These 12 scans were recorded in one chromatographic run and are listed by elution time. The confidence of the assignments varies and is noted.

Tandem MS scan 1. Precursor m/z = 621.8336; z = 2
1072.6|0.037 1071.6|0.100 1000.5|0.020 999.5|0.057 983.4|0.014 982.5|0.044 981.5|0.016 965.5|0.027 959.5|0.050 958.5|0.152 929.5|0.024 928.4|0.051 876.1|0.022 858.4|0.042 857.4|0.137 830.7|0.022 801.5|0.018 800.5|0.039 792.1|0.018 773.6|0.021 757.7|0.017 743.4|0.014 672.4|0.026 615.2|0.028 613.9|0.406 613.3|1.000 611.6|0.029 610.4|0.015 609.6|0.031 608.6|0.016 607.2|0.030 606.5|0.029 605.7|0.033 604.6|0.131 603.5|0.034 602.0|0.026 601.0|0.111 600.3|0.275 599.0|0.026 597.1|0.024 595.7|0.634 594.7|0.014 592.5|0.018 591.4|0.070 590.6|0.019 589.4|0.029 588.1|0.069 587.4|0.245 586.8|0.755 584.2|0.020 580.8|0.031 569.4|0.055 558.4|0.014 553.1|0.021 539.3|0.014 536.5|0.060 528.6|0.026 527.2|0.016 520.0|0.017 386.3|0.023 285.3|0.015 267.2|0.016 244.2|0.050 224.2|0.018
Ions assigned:
ion	m/z
y2+	244.2
y5+	672.4
y7+	800.5
y8+	857.4
y9+	958.5
y10+	1071.6
b3+	386.3
b9+	999.5
b9-H2O+	981.5
b9-NH3+	982.5
precursor-H2O++	613.3
y7+ isotope	801.5
y8+ isotope	858.4
y9+ isotope	959.5
b9-NH3+ isotope	983.4
b9+ isotope	1000.5
y10+ isotope	1072.6
Proposed sequence: [+43.0058]-KLTGGANWQPK
Confidence: 90%
Molecular formula: C55H87N17O16; Precursor mass error: +0.8 ppm

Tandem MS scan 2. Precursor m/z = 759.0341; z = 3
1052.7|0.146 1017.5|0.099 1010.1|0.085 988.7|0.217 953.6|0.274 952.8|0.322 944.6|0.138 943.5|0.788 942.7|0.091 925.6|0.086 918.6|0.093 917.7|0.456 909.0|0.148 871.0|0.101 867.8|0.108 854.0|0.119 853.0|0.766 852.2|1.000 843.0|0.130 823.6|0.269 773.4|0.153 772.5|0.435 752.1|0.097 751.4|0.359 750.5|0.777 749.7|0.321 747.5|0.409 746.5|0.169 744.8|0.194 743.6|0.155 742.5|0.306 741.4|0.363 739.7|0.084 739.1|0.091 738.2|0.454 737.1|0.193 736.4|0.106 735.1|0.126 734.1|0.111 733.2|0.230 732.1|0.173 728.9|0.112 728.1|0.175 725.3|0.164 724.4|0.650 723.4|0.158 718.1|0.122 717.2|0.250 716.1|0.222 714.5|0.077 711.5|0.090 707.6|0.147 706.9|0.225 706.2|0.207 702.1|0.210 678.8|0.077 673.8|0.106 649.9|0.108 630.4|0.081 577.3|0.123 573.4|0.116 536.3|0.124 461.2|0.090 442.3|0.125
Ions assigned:
ion	m/z
y13++	716.1
y15++	823.6
y16++	852.2
y17++	917.7
y18++	952.8
y20++	1052.7
b4+	442.3
b5+	573.4
b7+	717.2
y11++ or b6+	630.4
y8+ or y19++	988.7
b7+ isotope	718.1
Proposed sequence: [+43.0058]-QQAAMGSQGNLSAEVEQATRR
Confidence: 35%
Other candidates: anything else 65%

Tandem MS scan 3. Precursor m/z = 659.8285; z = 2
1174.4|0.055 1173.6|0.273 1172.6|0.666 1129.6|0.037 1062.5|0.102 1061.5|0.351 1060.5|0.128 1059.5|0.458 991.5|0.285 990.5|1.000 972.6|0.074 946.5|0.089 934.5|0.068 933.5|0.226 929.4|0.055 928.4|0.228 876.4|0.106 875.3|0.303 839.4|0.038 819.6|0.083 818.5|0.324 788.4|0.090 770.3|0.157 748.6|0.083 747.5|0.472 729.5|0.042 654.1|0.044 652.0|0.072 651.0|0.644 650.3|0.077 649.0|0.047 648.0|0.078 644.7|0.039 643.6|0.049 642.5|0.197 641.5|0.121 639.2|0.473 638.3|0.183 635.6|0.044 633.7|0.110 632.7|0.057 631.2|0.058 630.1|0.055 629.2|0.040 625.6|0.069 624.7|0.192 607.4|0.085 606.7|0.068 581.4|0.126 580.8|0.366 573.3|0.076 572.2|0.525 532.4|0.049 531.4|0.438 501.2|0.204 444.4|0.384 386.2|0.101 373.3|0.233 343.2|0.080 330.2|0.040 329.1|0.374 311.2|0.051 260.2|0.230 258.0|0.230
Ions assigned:
ion	m/z
y2+	260.2
y3+	373.3
y4+	444.4
y5+	531.4
y7+	747.5
y8+	818.5
y9+	933.5
y10+	990.5
y11+	1061.5
y12++	580.8
b2+	258.0
b3+	329.1
b4+	386.2
b5+	501.2
b6+	572.2
b8+	788.4
b9+	875.3
b10+	946.5
b11+	1059.5
b12+	1172.6
y6-H2O+	642.5
y7-H2O+	729.5
y10-H2O+	972.6
b3-H2O+	311.2
b8-H2O+	770.3
b10-H2O+	928.4
precursor-H2O++	651.0
y5+ isotope	532.4
b6+ isotope	573.3
y6-H2O+ isotope	643.6
y7+ isotope	748.6
y8+ isotope	819.6
b9+ isotope	876.4
y9+ isotope	934.5
y10+ isotope	991.5
b11+ isotope	1060.5
y11+ isotope	1062.5
b12+ isotope	1173.6
Proposed sequence: [+43.0058]-DVAGDASESALLK
Confidence: 90%
Molecular formula: C54H91N15O23; Precursor mass error: +0.9 ppm

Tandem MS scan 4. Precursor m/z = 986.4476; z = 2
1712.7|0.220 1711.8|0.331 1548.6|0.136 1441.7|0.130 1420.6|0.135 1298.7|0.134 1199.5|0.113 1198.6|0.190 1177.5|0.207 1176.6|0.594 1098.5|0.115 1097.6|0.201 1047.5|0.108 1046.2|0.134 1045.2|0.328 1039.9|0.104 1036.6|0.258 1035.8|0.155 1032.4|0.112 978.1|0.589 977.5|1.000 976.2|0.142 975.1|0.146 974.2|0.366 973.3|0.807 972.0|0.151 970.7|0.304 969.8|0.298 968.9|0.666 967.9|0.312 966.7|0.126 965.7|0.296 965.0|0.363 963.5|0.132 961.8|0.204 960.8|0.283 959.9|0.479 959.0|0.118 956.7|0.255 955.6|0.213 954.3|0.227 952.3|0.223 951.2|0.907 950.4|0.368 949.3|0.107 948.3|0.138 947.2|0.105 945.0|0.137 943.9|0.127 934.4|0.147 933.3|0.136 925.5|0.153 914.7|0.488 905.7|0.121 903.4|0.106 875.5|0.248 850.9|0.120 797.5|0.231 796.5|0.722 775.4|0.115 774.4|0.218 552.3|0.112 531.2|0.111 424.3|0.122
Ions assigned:
ion	m/z
y3+	424.3
y4+	552.3
y6+	796.5
y7+	925.5
y9+	1097.6
y10+	1198.6
y12+	1441.7
y15++	914.7
b4+	531.2
b6+	774.4
b7+	875.5
b9+	1047.5
b10+	1176.6
b12+	1420.6
b13+	1548.6
b14+	1711.8
precursor-H2O++	977.5
b6+ isotope	775.4
y6+ isotope	797.5
y9+ isotope	1098.5
b10+ isotope	1177.5
y10+ isotope	1199.5
b14+ isotope	1712.7
Proposed sequence: [+43.0058]-TC[+57.0215]LLNETGDEPFQYKN
Confidence: 90%
Molecular formula: C84H126N22O31S; Precursor mass error: +6.4 ppm

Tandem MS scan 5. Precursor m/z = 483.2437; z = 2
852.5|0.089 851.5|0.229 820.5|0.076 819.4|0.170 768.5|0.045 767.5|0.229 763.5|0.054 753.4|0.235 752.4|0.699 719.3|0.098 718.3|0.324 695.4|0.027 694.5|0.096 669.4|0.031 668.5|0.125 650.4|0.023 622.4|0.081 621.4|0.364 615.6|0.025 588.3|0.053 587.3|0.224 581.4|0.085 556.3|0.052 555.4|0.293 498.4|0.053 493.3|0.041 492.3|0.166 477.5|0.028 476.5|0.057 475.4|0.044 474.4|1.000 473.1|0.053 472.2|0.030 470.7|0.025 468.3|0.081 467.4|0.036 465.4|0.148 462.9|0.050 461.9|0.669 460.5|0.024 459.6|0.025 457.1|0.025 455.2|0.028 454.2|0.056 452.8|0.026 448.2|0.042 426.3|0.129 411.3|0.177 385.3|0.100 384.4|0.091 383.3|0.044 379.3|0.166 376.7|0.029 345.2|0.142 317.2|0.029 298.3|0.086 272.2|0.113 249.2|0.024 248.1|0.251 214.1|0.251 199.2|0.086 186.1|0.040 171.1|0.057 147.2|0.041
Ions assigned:
ion	m/z
y1+	147.2
y2+	248.1
y3+	379.3
y4+	492.3
y5+	621.4
y6+	752.4
y6++	376.7
y7+	851.5
y7++	426.3
b2+	214.1
b3+	345.2
b5+	587.3
b6+	718.3
b7+	819.4
a2+	186.1
a3+	317.2
precursor-H2O++	474.4
y4+ isotope	493.3
b5+ isotope	588.3
y5+ isotope	622.4
b6+ isotope	719.3
y6+ isotope	753.4
b7+ isotope	820.5
y7+ isotope	852.5
Proposed sequence: [+43.0058]-AVMEIMTK
Confidence: 90%
Molecular formula: C40H72N10O13S2; Precursor mass error: +0.7 ppm

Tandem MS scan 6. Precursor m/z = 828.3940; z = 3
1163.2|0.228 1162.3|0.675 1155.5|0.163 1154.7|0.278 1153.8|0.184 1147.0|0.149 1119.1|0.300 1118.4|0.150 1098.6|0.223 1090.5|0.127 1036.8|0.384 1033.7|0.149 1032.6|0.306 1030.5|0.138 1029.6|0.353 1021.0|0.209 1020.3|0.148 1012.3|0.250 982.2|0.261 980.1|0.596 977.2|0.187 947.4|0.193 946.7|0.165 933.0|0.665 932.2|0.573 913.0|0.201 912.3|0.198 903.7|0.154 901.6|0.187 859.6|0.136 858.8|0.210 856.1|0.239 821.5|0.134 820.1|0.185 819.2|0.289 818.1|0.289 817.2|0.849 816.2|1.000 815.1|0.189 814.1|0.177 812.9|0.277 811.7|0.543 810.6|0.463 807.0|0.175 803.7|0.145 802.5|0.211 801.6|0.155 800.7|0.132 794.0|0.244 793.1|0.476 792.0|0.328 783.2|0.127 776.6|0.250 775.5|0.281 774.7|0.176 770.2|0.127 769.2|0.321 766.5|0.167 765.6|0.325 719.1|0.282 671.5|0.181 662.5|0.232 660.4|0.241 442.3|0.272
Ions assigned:
ion	m/z
y7+	901.6
y8+	1029.6
b13++	792.0
b14++	856.1
b16++	977.2
b18++	1098.6
y5+ or b5+	660.4
y15++ or b15++	912.3
y8+ isotope	1030.5
Proposed sequence: [+43.0058]-HNHDLSSYQDTIQQLENELR
Confidence: 60%
Other candidates: anything else 40%

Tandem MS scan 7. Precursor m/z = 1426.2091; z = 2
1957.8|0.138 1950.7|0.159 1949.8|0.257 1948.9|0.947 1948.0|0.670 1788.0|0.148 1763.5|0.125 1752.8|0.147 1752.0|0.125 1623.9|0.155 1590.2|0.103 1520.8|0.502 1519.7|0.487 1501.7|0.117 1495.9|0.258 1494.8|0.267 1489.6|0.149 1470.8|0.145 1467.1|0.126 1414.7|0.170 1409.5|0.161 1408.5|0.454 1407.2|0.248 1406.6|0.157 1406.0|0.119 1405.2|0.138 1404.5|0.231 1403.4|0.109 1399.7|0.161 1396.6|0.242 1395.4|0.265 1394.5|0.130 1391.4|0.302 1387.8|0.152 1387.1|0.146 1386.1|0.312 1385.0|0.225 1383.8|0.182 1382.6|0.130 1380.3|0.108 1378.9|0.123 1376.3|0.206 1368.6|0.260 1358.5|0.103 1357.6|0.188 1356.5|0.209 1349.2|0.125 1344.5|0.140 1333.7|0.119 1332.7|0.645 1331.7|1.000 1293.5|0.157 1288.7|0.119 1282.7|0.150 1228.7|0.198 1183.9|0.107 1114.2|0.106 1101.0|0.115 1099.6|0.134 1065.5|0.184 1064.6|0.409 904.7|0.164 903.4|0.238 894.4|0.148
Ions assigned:
ion	m/z
y8+	894.4
y10+	1064.6
y13+	1331.7
y14+	1494.8
y15+	1623.9
y16+	1752.8
y18+	1948.9
y22++	1183.9
b9+	903.4
b11+	1099.6
b12+	1228.7
b14+	1520.8
b17+	1788.0
y10+ isotope	1065.5
y13+ isotope	1332.7
y14+ isotope	1495.9
y18+ isotope	1949.8
Proposed sequence: VSGELFAQAPVEQ[+0.9840]YPGIAVETVTDSSR
Confidence: 55%
Other candidates: VSGELFAQAPVEQYPGIAVETVTDSSR as its M+1 isotope 15%; anything else 30%
Either deamidation, or the instrument picked a heavier isotope.

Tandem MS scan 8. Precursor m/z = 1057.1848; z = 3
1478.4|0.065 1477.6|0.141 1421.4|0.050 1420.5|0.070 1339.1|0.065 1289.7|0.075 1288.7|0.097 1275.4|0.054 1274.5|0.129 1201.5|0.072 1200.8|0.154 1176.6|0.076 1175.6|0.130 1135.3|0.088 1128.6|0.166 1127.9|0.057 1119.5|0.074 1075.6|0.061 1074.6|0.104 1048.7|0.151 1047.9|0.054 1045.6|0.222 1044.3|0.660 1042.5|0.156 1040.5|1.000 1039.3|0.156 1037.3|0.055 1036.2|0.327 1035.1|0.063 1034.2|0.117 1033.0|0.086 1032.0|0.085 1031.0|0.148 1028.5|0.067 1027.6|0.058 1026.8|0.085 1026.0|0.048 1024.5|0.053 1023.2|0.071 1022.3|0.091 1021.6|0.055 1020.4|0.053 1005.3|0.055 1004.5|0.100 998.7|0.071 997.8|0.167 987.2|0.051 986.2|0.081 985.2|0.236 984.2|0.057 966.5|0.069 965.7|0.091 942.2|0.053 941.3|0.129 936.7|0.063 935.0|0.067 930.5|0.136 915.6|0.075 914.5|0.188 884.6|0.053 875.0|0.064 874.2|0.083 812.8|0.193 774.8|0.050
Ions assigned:
ion	m/z
y9+	914.5
y10+	1074.6
y11+	1175.6
y12+	1288.7
y18++	985.2
y19++	1042.5
y25++	1477.6
b9+	1201.5
b15++	941.3
b17++	1048.7
b18++	1128.6
y9+ isotope	915.6
y10+ isotope	1075.6
y11+ isotope	1176.6
y12+ isotope	1289.7
Proposed sequence: SKNYEFMWN[+0.9840]PHLGYILTC[+57.0215]PSNLGTGLR
Confidence: 85%
Other candidates: SKN[+0.9840]YEFMWNPHLGYILTC[+57.0215]PSNLGTGLR 10%
The peaks do not settle the modification site.
Molecular formula: C143H213N37O41S2; Precursor mass error: +5.2 ppm

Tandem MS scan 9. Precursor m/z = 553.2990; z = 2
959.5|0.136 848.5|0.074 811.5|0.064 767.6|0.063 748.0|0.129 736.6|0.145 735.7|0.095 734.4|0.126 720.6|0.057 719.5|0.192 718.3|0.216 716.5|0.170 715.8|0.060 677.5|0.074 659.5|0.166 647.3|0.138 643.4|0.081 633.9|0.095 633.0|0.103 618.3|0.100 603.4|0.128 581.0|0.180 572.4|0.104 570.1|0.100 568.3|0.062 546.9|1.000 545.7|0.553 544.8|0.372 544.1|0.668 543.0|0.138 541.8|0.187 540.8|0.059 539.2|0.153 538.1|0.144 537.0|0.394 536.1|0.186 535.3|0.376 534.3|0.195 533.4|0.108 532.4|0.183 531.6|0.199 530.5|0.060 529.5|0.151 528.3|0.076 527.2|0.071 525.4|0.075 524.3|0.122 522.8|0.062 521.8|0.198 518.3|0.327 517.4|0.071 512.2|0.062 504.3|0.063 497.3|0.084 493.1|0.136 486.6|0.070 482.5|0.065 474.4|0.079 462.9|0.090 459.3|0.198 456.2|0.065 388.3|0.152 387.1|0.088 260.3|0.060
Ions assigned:
ion	m/z
y2+	260.3
y3+	388.3
y4+	459.3
y5+	572.4
y6+	719.5
y7+	848.5
y8++	474.4
b3+	387.1
b4+	534.3
b5+	647.3
b6+	718.3
b8+	959.5
precursor-H2O++	544.1
y6+ isotope	720.6
Proposed sequence: [+43.0058]-DVEFLAQLK
Confidence: 85%
Other candidates: anything else 15%
Molecular formula: C50H80N12O16; Precursor mass error: +1.7 ppm

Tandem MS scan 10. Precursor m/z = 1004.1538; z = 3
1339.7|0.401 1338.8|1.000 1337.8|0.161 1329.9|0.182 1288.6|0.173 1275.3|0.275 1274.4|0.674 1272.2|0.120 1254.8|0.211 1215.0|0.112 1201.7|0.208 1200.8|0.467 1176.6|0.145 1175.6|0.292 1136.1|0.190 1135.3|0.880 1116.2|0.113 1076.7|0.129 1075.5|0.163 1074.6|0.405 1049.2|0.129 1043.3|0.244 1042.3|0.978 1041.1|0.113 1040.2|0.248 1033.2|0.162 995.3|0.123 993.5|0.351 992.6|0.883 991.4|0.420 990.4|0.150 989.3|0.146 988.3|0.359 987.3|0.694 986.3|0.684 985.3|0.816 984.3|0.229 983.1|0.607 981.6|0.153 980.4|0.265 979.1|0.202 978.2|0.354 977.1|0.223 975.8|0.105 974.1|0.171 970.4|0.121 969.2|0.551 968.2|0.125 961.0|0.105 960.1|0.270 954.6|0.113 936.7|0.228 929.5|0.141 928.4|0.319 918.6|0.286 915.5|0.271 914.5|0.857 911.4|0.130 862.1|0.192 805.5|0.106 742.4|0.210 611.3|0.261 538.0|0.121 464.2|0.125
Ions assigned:
ion	m/z
y9+	914.5
y10+	1074.6
y10++	538.0
y11+	1175.6
y12+	1288.6
y17++	936.7
y18++	985.3
y19++	1042.3
y20++	1135.3
y21++	1200.8
y22++	1274.4
y23++	1338.8
b3+	464.2
b4+	611.3
b5+	742.4
b6+	928.4
b12++	805.5
b13++	862.1
b14++	918.6
b15++	969.2
b16++	1049.2
b20++	1254.8
y19-H2O++	1033.2
b6-NH3+	911.4
b15-H2O++	960.1
b16-H2O++	1040.2
y9+ isotope	915.5
b6+ isotope	929.5
y10+ isotope	1075.5
y11+ isotope	1176.6
Proposed sequence: [+57.0215]-NYEFMWNPHLGYILTC[+57.0215]PSNLGTGLR
Confidence: 70%
Other candidates: anything else 30%

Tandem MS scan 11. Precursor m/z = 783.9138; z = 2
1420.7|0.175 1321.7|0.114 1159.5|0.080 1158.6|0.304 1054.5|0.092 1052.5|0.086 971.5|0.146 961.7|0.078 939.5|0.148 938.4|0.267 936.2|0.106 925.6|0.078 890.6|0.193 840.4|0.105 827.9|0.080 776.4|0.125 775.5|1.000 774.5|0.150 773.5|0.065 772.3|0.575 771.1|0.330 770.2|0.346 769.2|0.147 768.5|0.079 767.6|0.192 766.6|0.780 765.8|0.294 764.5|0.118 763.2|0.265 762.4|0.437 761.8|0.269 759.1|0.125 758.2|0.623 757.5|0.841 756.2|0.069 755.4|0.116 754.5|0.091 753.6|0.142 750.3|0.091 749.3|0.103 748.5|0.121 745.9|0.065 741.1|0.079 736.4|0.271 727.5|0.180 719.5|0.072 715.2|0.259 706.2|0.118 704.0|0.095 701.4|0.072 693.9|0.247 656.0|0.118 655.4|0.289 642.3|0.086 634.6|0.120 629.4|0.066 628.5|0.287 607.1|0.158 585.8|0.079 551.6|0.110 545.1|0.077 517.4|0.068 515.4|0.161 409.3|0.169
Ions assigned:
ion	m/z
y3+	409.3
y7+	925.6
y8+	1054.5
y11++	706.2
b5+	642.3
b9+	1158.6
b10+	1321.7
b11+	1420.7
b6-NH3+	772.3
b6-NH3+ isotope	773.5
b9+ isotope	1159.5
Proposed sequence: [+43.0058]-LNLEEFQQLYVK
Confidence: 80%
Other candidates: anything else 20%

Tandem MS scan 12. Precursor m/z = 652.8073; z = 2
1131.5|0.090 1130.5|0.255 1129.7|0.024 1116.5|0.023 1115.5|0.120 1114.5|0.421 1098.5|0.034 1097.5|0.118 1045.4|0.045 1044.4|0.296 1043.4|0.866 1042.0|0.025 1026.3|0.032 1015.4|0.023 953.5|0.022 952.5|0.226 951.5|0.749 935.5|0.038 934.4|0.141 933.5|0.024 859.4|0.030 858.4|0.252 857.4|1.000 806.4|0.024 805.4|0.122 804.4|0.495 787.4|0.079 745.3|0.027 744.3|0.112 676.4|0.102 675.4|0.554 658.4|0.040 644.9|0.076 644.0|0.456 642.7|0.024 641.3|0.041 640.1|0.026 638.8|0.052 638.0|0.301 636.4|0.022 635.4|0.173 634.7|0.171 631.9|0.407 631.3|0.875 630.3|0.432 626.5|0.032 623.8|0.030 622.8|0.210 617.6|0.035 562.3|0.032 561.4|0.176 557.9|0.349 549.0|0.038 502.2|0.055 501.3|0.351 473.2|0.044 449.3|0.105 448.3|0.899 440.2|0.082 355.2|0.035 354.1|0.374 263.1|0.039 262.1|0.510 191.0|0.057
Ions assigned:
ion	m/z
y2+	262.1
y3+	448.3
y4+	561.4
y5+	675.4
y6+	804.4
y7+	951.5
y8+	1114.5
y8++	557.9
b1+	191.0
b2+	354.1
b3+	501.3
b4+	630.3
b5+	744.3
b6+	857.4
b7+	1043.4
b8+	1130.5
y5-NH3+	658.4
y6-NH3+	787.4
y7-H2O+	933.5
y7-NH3+	934.4
y8-NH3+	1097.5
a3+	473.2
precursor-H2O++	644.0
b2+ isotope	355.2
y3+ isotope	449.3
b3+ isotope	502.2
y4+ isotope	562.3
y5+ isotope	676.4
b5+ isotope	745.3
y6+ isotope	805.4
b6+ isotope	858.4
y7-NH3+ isotope	935.5
y7+ isotope	952.5
b7+ isotope	1044.4
y8-NH3+ isotope	1098.5
y8+ isotope	1115.5
b8+ isotope	1131.5
Proposed sequence: [+43.0058]-FYFENLWSR
Confidence: 90%
Molecular formula: C63H81N15O16; Precursor mass error: +1.1 ppm

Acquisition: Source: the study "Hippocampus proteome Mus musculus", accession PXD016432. Material from Mus musculus was analysed. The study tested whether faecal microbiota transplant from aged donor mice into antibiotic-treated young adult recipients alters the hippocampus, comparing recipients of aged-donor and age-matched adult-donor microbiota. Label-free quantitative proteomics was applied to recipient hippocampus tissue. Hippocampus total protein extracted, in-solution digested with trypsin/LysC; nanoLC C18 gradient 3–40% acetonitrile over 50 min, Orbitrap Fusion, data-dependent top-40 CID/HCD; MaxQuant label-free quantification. Proteins were subjected to digestion with trypsin. The peptide ions were fragmented by CID; the mass spectrometer was Orbitrap Fusion ETD. The fragment scans are low resolution (about ±0.5 m/z).